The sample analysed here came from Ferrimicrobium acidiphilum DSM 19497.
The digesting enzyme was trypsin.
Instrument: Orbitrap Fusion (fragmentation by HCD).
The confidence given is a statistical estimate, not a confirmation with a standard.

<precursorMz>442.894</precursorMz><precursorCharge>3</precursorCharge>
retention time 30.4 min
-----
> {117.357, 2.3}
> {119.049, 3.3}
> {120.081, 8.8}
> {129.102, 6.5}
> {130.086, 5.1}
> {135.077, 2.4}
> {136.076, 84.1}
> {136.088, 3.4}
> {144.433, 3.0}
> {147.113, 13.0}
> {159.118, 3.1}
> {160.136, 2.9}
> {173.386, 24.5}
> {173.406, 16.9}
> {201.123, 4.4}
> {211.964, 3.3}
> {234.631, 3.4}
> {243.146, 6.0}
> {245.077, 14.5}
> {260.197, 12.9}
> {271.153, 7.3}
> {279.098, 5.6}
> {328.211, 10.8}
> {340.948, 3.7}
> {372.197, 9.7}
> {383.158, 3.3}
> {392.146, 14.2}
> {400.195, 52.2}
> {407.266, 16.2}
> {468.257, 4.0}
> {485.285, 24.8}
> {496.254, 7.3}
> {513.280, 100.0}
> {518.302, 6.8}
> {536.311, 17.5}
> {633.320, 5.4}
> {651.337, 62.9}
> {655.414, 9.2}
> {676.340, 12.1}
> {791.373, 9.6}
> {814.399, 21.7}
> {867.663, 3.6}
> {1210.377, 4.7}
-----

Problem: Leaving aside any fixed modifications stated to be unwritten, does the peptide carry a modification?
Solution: The answer is no.

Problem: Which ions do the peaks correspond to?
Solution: {"147.11": "y1 +K", "260.20": "y2 +L", "407.27": "y3 +F", "536.31": "y4 +E", "651.34": "y5 +D", "814.40": "y6 +Y", "271.15": "b2 +NR", "400.20": "b3 +E", "513.28": "b4 +L", "676.34": "b5 +Y", "791.37": "b6 +D", "129.10": "y1-H2O", "130.09": "y1-NH3", "518.30": "y4-H2O", "633.32": "y5-H2O", "496.25": "b4-NH3", "372.20": "a3", "485.29": "a4", "245.08": "int. DE", "279.10": "int. YD", "392.15": "int. DEF", "120.08": "immonium F", "136.08": "immonium Y"}

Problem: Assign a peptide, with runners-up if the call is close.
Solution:
- NRELYDEFLK | 99%

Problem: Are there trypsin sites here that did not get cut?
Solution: Uncut after R2; total 1.

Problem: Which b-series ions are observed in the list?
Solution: b2, b3, b4, b5 and b6.

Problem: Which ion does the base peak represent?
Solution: Peak at m/z 513.280, assigned b4: the first 4 residues (NREL), charge 1+.